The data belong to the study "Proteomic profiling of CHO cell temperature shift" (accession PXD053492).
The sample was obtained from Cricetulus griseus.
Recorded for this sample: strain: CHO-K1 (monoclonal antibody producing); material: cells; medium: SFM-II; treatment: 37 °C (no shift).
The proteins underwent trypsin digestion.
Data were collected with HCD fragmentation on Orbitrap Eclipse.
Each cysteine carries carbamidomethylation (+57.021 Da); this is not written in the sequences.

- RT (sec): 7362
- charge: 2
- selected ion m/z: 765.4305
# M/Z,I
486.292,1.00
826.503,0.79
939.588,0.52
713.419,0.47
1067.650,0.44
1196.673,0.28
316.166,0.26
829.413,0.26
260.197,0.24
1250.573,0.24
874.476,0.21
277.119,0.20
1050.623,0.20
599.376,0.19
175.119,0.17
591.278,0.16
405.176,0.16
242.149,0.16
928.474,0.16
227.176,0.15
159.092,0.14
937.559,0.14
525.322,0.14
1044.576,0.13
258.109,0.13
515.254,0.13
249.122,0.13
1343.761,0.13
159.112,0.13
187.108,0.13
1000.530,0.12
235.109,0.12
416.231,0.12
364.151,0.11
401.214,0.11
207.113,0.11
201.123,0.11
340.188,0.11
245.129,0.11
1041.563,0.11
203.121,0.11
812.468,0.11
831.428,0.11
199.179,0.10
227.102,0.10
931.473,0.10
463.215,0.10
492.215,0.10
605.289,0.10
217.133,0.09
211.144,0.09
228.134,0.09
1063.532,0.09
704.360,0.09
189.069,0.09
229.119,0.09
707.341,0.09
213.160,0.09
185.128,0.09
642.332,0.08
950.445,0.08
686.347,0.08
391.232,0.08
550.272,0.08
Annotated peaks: 260.197 -> y2 +LK | 486.292 -> y4 +PE | 599.376 -> y5 +L | 713.419 -> y6 +N | 826.503 -> y7 +L | 939.588 -> y8 +I | 1067.650 -> y9 +Q | 1343.761 -> y11 +FE | 187.108 -> b2 +VS | 463.215 -> b4 +FE | 591.278 -> b5 +Q | 704.360 -> b6 +I | 1044.576 -> b9 +LNL | 1050.623 -> y9-NH3 | 525.322 -> y9-H2O(2+) | 316.166 -> b3-H2O | 686.347 -> b6-H2O | 159.112 -> a2 | 199.179 -> int(IL-CO) | 207.113 -> int(SF-CO) | 211.144 -> int(LP) | 227.102 -> int(PE) | 227.176 -> int(IL) | 228.134 -> int(LN) | 235.109 -> int(SF) | 242.149 -> int(QI) | 249.122 -> int(FE-CO) | 258.109 -> int(EQ) | 277.119 -> int(FE) | 340.188 -> int(LPE) | 364.151 -> int(SFE) | 405.176 -> int(FEQ)
Peptide: VSFEQILNLPELK
Assignment confidence: 0.99
Precursor mass error: -2.4 ppm
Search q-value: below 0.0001
Protein: Calcium and integrin-binding protein 1 (Cib1, G3IHT6)
Taxon: Cricetulus griseus